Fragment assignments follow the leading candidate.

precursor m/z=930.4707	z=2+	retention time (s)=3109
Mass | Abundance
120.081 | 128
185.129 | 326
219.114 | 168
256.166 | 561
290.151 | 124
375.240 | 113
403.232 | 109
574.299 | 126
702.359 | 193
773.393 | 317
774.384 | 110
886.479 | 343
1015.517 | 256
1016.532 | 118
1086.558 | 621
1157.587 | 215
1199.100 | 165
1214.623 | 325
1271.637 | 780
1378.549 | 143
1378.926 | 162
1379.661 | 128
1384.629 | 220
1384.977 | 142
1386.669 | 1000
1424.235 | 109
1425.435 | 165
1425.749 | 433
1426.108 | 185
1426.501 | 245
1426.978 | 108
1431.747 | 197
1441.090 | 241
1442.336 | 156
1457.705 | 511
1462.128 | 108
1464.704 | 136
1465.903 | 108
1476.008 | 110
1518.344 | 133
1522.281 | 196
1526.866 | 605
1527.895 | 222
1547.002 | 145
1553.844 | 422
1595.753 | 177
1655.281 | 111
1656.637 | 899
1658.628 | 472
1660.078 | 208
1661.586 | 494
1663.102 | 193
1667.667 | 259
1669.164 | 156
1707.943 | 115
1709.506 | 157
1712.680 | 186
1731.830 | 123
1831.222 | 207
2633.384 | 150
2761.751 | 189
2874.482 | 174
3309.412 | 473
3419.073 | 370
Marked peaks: 574.299 -> y5; 702.359 -> y6; 773.393 -> y7; 886.479 -> y8; 1015.517 -> y9; 1086.558 -> y10; 1157.587 -> y11; 1214.623 -> y12; 1271.637 -> y13; 1386.669 -> y14; 1457.705 -> y15; 185.129 -> b2; 256.166 -> b3; 403.232 -> b4; 774.384 -> b9; 375.240 -> a4; 290.151 -> internal-AAF; 120.081 -> immonium F
Putative peptide: LAAFADGGAAELAQEARQA [0.99]
Mods: none
Error: +5.1 ppm
Bond coverage: 13 of 18
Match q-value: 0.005
From protein: FMRF-Like Peptide (flp-33, Q86G91)
Position in protein: 25-43
Species: Caenorhabditis elegans
Precursor neutral mass: 1858.927 Da
Order not shown by the fragments: L1-A2, E15-A19

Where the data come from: Source species: Caenorhabditis elegans. Day 2 adult hermaphrodites homogenized in methanol/water/acetic acid, sonicated, hexane delipidated, G-10 size exclusion (>700 Da), C18 desalted; nanoLC C18 gradient on Q Exactive Plus, data-dependent Top10 HCD. Experimental condition: material: whole worms (adult hermaphrodites); time: day 2 adult; extract: acidified methanol, hexane delipidated, size-exclusion >700 Da, C18 desalted (endogenous peptides). There was no protease digestion in this experiment.